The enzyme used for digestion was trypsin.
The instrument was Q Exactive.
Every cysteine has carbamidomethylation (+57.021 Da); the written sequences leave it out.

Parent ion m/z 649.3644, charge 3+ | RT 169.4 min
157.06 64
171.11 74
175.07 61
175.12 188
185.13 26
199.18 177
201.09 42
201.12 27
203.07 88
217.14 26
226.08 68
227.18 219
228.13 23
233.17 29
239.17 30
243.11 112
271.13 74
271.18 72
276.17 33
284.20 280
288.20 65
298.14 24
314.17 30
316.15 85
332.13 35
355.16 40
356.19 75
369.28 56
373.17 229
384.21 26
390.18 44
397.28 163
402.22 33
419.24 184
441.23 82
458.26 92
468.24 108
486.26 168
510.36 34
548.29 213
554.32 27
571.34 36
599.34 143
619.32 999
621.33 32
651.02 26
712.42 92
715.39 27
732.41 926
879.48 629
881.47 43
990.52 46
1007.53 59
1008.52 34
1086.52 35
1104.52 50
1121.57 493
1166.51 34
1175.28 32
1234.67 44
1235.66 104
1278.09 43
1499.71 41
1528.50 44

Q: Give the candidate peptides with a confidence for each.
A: SDIGIILINQFIAEMIR
Confidence in the match: confident, 99%
Competing matches: nothing close

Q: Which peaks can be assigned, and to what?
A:
y5 619.32
y6 732.41
y7 879.48
y9 1121.57
internal-IGI 284.20
b4 373.17
internal-II 227.18
y4 548.29
y1 175.12
y3 419.24
internal-II-CO 199.18
b5 486.26
internal-IGII 397.28
b6 599.34
internal-NQ 243.11
b5-H2O 468.24
a5 458.26
b7 712.42
b2 203.07
b3 316.15
internal-INQ 356.19
internal-IG 171.11
y2-NH3 271.18
y2 288.20
a2 175.07
y8 1007.53
y10 1234.67
internal-NQF 390.18
internal-AE 201.09
b4-H2O 355.16
internal-AEM 332.13
y3-NH3 402.22
internal-IAE 314.17
y6-NH3 715.39
internal-IA 185.13
b3-H2O 298.14
internal-IN 228.13

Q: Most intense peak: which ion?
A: The peak at m/z 619.32 comes from y5, that is, the last 5 residues (AEMIR), charge 1+.

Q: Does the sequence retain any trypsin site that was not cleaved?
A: The peptide contains none.

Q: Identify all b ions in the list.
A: b2, b3, b4, b5, b6 and b7.

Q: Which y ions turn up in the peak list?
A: y1, y2, y3, y4, y5, y6, y7, y8, y9 and y10.